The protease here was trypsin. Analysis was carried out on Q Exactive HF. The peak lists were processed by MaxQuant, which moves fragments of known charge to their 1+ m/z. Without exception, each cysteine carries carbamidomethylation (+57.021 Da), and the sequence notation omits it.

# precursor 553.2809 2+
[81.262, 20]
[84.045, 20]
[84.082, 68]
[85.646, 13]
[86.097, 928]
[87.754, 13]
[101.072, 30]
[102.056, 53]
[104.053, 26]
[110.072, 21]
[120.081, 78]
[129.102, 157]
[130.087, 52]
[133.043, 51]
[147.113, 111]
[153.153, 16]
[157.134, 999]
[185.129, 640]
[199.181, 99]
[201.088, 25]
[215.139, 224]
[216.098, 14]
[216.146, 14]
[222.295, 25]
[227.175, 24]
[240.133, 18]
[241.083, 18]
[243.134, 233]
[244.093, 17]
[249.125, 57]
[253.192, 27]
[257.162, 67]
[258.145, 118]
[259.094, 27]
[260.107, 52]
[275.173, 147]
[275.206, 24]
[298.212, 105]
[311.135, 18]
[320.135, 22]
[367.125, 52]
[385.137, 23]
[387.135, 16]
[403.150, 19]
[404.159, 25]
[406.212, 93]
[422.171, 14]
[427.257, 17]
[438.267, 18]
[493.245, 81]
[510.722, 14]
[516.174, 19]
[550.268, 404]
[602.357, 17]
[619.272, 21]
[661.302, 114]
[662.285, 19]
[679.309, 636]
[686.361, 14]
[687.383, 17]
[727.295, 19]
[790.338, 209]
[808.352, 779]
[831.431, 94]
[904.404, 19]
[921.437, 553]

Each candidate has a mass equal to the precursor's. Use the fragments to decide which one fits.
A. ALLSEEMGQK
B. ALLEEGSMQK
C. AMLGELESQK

B
Matched b and y fragment ions: 6 for A, 11 for B and 2 for C.

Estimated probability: 99%
Marked peaks: 147.113 = y1, 275.173 = y2, 406.212 = y3, 493.245 = y4, 550.268 = y5, 679.309 = y6, 808.352 = y7, 921.437 = y8, 185.129 = b2, 298.212 = b3, 427.257 = b4, 129.102 = y1-H2O, 130.087 = y1-NH3, 257.162 = y2-H2O, 258.145 = y2-NH3, 661.302 = y6-H2O, 662.285 = y6-NH3, 790.338 = y7-H2O, 904.404 = y8-NH3, 157.134 = a2, 199.181 = int(LL-CO), 215.139 = int(LE-CO), 227.175 = int(LL), 241.083 = int(EE-H2O), 243.134 = int(LE), 259.094 = int(EE), 260.107 = int(MQ), 403.150 = int(EEGS), 404.159 = int(GSMQ), 84.045 = immonium E-H2O, 84.082 = immonium K-NH3, 86.097 = immonium L/I, 101.072 = immonium Q, 102.056 = immonium E, 104.053 = immonium M